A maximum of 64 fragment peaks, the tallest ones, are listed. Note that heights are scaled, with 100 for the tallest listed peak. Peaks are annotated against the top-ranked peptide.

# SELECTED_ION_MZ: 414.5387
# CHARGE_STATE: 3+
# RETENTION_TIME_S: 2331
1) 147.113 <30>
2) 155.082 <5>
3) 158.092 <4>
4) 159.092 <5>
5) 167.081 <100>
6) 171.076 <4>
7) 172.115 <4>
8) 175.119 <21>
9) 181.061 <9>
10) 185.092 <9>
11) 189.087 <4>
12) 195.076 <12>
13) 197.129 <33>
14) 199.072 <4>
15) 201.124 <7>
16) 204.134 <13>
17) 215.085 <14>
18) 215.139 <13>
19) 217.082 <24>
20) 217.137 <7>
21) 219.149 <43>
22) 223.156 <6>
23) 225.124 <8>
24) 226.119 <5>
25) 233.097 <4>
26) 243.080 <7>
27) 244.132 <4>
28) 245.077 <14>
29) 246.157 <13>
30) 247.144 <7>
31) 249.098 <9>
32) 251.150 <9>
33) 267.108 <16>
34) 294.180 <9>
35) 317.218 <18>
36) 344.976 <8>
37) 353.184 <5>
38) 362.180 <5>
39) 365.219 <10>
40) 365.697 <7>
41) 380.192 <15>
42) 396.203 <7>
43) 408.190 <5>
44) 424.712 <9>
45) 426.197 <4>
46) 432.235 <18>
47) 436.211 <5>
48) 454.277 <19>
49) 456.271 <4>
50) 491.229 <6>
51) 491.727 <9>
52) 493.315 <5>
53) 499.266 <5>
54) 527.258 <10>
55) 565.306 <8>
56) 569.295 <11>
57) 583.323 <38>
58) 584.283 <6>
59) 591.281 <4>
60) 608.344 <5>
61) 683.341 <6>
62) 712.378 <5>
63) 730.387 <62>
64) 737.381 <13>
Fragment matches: 158.092: y1-NH3 | 159.092: W immonium | 175.119: y1 | 215.139: a2 | 225.124: b2-H2O | 246.157: y2 | 353.184: b3-H2O | 432.235: y3 | 436.211: y7²⁺ | 491.727: y8-NH3²⁺ | 569.295: y4 | 683.341: y5
Likeliest peptide: ELQSTNHWAR
Estimated confidence: 99%
Modifications: none; Calculated mass: 1240.5949 Da; Error: -0.5 ppm; Explained intensity: 15%; Backbone bonds with an ion: 6 of 9; Order taken from the database: E1-Q3, S4-T5
Likely co-fragmented peptide: VFEHIGK (2+, m/z 415.23): 147.113: y1 | 204.134: y2 | 247.144: b2 | 317.218: y3 | 454.277: y4 | 583.323: y5 | 730.387: y6

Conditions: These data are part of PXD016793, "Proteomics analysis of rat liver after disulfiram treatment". The specimen is from Rattus norvegicus. Digestion enzyme: trypsin. Note that the data were acquired on Q Exactive with HCD fragmentation.